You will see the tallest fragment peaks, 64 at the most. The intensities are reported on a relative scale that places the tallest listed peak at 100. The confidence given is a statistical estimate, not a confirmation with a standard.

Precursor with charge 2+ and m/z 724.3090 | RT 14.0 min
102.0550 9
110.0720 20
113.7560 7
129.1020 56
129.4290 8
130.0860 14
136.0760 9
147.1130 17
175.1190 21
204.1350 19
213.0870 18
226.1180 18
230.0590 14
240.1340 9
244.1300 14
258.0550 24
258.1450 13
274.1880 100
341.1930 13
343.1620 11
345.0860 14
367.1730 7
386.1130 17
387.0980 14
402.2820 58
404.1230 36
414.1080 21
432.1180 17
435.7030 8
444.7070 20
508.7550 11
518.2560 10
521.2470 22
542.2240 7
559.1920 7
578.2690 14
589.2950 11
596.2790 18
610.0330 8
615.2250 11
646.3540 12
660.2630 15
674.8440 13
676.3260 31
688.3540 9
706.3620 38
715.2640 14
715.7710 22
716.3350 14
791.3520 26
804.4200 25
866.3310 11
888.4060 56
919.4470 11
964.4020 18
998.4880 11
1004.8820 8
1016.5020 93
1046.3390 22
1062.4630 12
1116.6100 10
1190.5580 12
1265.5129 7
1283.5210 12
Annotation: 147.1130 is y1+, 402.2820 is y3+, 646.3540 is y5+, 804.4200 is y7+, 919.4470 is y8+, 1016.5020 is y9+, 508.7550 is y9++, 1190.5580 is y11+, 258.0550 is b2+, 345.0860 is b3+, 432.1180 is b4+, 1046.3390 is b10+, 129.1020 is y1-H2O+, 130.0860 is y1-NH3+, 998.4880 is y9-H2O+, 414.1080 is b4-H2O+, 230.0590 is a2+, 404.1230 is a4+, 615.2250 is int PDSAED, 102.0550 is imm(E)
Sequence: C[+57.0215]D[-18.0106]SSPDSAEDVRK
Reliability: 0.90
Elemental formula: C56H90N18O25S | Calculated mass: 1446.6045 Da | Mass error: -0.7 ppm | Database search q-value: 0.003

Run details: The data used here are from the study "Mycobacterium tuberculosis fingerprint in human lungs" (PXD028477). Species in the dataset: Homo sapiens and Mycobacterium tuberculosis H37Rv. EBC lyophilised; 35 µg protein in 5% SDS, TCEP/chloroacetamide, S-Trap trypsin digestion; nanoLC C18 50 cm, 60 min gradient, Q Exactive HF-X DDA top12 HCD; Mascot search against human and M. tuberculosis H37Rv. The sample: material: exhaled breath condensate; extract: total protein, trypsin digest. The enzyme used for digestion was trypsin. Acquisition was done on Q Exactive HF-X.